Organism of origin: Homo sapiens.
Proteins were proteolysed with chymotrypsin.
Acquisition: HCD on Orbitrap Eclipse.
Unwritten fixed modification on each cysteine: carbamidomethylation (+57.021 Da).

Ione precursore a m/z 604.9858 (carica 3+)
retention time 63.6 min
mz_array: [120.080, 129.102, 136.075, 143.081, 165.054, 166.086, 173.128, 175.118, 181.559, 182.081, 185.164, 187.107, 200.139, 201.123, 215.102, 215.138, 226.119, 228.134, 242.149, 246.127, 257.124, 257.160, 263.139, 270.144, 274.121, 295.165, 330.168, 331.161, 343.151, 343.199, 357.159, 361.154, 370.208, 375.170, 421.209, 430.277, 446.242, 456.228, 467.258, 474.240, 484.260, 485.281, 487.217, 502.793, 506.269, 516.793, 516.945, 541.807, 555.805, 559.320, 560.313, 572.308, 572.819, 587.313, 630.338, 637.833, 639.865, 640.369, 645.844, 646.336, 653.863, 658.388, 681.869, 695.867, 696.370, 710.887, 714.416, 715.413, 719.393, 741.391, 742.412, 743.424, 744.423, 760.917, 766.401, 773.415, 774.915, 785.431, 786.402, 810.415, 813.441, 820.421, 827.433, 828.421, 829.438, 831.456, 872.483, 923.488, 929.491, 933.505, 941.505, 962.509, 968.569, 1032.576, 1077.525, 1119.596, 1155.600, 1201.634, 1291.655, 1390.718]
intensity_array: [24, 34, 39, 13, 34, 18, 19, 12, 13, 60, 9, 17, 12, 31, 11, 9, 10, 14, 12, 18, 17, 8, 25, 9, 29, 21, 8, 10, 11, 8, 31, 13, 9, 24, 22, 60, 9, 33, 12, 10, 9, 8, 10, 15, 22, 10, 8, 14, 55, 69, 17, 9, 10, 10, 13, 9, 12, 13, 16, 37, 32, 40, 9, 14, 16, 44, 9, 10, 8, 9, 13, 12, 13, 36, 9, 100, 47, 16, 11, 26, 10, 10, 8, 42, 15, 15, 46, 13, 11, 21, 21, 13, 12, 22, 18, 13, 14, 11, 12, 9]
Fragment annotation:
182.081 → y(1)
295.165 → y(2)
820.421 → b(7)
933.505 → b(8)
467.258 → b(8)++
1032.576 → b(9)
516.793 → b(9)++
1119.596 → b(10)
560.313 → b(10)++
1291.655 → b(12)
646.336 → b(12)++
1390.718 → b(13)
695.867 → b(13)++
587.313 → b(5)-NH3
136.075 → immonium Y
696.370 → b(13)++ iso1
Suggested sequence: KSKIM[Oxidation]SELVSN[Deamidated]GVQIY
ID confidence: 95%
Could also be: n/a
Formula: C79H133N19O27S | Theoretical neutral mass: 1811.9339 Da | Precursor error: +0.9 ppm | Intensity explained: 17% | Source protein: Septin-11 (SEPTIN11, Q9NVA2) | Position in protein: 197-212 | Species: Homo sapiens | Neutral mass: 1811.936 Da | Order not shown by the fragments: K1-E7, N11-G12